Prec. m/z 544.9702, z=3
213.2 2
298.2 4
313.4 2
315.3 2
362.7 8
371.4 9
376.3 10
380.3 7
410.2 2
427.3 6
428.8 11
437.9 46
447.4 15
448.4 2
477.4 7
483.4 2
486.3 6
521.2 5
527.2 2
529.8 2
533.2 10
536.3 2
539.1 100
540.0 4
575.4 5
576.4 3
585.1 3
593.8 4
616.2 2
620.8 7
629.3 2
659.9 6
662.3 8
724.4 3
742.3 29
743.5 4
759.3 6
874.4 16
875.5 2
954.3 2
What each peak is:
376.3 → y1 +K[+229.1629]
447.4 → y2 +A
575.4 → y3 +Q
662.3 → y4 +S
874.4 → y6 +PD
437.9 → y6^2+
616.2 → y7^2+ +K[+229.1629]
659.9 → y8^2+ +S
724.4 → y9^2+ +E
759.3 → b5
486.3 → b7^2+ +PD
529.8 → b8^2+ +S
593.8 → b9^2+ +Q
629.3 → b10^2+ +A
298.2 → b3-NH3
742.3 → b5-NH3
371.4 → b5-H2O^2+
428.8 → b6^2+ or y6-H2O^2+
539.1 → prec-H2O^3+
448.4 → y2 iso1
743.5 → b5-NH3 iso1
875.5 → y6 iso1
Suggested sequence: QGESK[+229.1629]PDSQAK[+229.1629]
Conf.: confident
Next best: n/a
Mods: a TMT 6/10/11-plex tag on K5 and a TMT 6/10/11-plex tag on K11
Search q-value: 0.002
Residues whose order the peaks leave open: Q1-G2, P6-D7

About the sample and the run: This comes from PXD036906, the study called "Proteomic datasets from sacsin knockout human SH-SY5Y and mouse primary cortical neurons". Species: Mus musculus. Proteins were proteolysed with trypsin. Note that fragmentation was by CID. Fragments were measured at unit resolution, so match them within 0.5 m/z.